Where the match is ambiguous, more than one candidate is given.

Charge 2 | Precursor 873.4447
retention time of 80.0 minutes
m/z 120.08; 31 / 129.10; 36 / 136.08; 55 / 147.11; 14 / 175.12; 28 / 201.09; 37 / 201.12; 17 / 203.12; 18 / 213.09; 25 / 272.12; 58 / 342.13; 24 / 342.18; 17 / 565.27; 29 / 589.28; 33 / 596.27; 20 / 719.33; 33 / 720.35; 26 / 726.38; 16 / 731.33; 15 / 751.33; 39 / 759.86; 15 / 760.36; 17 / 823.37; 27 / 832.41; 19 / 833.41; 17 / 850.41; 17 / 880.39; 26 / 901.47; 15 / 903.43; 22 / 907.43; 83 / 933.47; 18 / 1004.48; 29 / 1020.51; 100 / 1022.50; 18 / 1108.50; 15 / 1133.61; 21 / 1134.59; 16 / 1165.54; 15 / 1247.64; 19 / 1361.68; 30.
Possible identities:
1. AEAINNILGVADNFER (prob. 99%)
Modified residues: none
Formula: C75H120N22O26
Mass error: +0.2 ppm
Intensity explained: 47%
Cleavages seen: 10 of 15
Protein: GrpE protein homolog (HSP, D8LBD7)
Species: Ectocarpus siliculosus
Measured neutral mass: 1744.875 Da
Assignments:
| m/z | ion |
|---|---|
| 175.12 | y1 +R |
| 565.27 | y4 +NFE |
| 751.33 | y6 +AD |
| 850.41 | y7 +V |
| 907.43 | y8 +G |
| 1020.51 | y9 +L |
| 1247.64 | y11 +NI |
| 1361.68 | y12 +N |
| 201.09 | b2 +AE |
| 272.12 | b3 +A |
| 726.38 | b7 |
| 596.27 | b6-NH3 |
| 342.18 | internal-INN |
| 120.08 | Imm-F |

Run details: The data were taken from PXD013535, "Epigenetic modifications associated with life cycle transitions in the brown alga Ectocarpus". Taxonomy: Ectocarpus siliculosus. Sample conditions: strain: Ec32; material: histones from isolated nuclei; extract: acid-extracted histones, SDS-PAGE gel band, protease digest. Digest: trypsin. The mass spectrometer used was Q Exactive HF-X, with HCD as the fragmentation method.